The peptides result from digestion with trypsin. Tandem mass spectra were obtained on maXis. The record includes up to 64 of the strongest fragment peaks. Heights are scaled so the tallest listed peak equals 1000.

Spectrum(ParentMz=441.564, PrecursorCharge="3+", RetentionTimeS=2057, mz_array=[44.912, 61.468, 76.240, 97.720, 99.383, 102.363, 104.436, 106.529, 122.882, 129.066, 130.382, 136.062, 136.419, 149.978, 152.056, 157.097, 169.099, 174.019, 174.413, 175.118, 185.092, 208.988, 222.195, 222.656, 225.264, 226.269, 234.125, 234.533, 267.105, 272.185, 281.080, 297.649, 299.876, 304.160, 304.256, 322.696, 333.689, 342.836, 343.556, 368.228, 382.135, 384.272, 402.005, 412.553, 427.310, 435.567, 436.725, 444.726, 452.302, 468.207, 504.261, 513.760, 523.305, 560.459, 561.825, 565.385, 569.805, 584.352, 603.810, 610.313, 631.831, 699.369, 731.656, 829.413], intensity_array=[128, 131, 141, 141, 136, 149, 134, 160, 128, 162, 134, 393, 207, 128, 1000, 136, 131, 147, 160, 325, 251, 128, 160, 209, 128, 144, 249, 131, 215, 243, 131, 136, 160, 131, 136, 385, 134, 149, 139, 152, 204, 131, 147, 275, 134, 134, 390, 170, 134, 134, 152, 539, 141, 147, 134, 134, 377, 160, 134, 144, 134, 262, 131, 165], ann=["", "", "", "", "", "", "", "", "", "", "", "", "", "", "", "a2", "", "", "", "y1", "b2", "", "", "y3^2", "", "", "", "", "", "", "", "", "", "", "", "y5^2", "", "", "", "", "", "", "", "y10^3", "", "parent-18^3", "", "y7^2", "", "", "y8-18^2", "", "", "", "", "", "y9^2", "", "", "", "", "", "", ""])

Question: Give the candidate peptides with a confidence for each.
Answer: SPLHEDAELRR (0.98)